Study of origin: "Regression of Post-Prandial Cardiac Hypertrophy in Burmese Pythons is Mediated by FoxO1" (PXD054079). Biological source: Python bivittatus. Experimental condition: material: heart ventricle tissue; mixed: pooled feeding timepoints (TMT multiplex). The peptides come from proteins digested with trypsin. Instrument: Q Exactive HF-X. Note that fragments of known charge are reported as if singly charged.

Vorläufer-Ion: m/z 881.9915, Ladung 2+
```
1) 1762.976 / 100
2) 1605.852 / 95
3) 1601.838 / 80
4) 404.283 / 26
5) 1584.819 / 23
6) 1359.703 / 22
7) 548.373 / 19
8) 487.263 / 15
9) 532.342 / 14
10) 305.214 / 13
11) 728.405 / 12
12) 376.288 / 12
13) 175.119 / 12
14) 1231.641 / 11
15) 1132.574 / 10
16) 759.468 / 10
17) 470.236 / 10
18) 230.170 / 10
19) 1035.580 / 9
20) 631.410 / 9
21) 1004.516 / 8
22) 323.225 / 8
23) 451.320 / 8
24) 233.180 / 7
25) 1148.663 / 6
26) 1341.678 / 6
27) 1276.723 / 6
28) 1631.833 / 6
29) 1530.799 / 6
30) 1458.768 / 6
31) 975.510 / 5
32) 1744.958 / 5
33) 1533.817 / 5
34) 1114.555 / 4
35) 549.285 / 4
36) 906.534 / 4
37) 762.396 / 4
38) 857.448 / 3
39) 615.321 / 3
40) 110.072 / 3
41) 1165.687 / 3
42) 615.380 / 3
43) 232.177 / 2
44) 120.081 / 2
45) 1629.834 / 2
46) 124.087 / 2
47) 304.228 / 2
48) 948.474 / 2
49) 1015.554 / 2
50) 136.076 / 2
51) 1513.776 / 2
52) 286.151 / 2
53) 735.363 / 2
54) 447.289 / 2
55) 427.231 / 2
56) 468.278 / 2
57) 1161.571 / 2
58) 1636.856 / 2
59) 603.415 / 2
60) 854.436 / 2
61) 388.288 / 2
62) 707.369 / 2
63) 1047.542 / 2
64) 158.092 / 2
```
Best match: (tmtpro)-VQVQFELQPSQR
Reliability: 99%
Lower-ranked matches: -
Modifications: a TMTpro tag on the N-terminus; Formula: C72[13C]7H128N20[15N]2O23; Calculated monoisotopic mass: 1761.9698 Da; Mass error: -0.8 ppm; Explained intensity: 49%; From protein: Gap junction delta-3 protein isoform X1 (GJD3, A0A9F5IW96); Precursor neutral mass: 1761.968 Da; Stretches of unproven order: P9-Q11
Labelled peaks: 175.12 = y1; 487.26 = y4; 615.32 = y5; 728.41 = y6; 857.45 = y7; 1004.52 = y8; 1132.57 = y9; 1231.64 = y10; 1359.70 = y11; 404.28 = b1; 532.34 = b2; 631.41 = b3; 759.47 = b4; 906.53 = b5; 1035.58 = b6; 1148.66 = b7; 1276.72 = b8; 158.09 = y1-17; 286.15 = y2-17; 470.24 = y4-17; 1114.56 = y9-18; 376.29 = a1; 603.42 = a3; 1762.98 = parent; 120.08 = immonium F; 305.21 = cleaved tag